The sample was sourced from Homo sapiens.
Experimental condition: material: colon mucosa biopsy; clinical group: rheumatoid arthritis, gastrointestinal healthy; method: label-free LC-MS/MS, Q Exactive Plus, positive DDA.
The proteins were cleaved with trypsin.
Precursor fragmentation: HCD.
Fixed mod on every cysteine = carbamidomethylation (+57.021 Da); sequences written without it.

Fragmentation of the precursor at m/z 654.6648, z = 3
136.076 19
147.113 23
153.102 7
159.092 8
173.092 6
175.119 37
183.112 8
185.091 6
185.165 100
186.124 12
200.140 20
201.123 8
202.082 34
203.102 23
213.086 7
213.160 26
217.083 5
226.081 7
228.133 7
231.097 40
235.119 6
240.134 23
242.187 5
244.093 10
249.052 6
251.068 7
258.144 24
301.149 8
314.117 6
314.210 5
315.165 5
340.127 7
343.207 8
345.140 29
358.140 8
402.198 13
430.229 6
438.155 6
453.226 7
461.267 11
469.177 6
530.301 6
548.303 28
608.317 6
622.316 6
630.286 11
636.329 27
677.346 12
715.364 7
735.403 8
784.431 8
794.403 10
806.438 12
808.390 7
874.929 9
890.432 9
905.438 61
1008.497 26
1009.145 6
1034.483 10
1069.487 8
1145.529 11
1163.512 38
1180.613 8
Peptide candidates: {"LVTENLKEEPMESGKEK at M+1": 0.70, "LVTEN[+0.9840]LKEEPMESGKEK": 0.20}
From protein: Anoctamin-10 (ANO10, Q9NW15); Residues: 642-658; Organism: Homo sapiens
Assignments, assuming the first: 185.165 a2, 905.438 y8, 231.097 int. TE, 1163.512 y10, 345.140 int. TEN, 548.303 y5, 213.160 b2, 258.144 y2-H2O, 203.102 int. TE-CO, 147.113 y1, 200.140 int. NL-CO, 402.198 int. ESGK, 677.346 y6, 186.124 int. GK, 1145.529 y10-H2O, 461.267 y4, 244.093 int. EN, 1034.483 y9, 874.929 y15++, 201.123 int. VT, 183.112 int. VT-H2O, 213.086 int. TE-H2O, 228.133 int. NL, 808.390 y7, 453.226 y8++, 226.081 int. EN-H2O, 530.301 y5-H2O, 217.083 int. ES, 314.210 b3, 242.187 int. LK, 315.165 int. GKE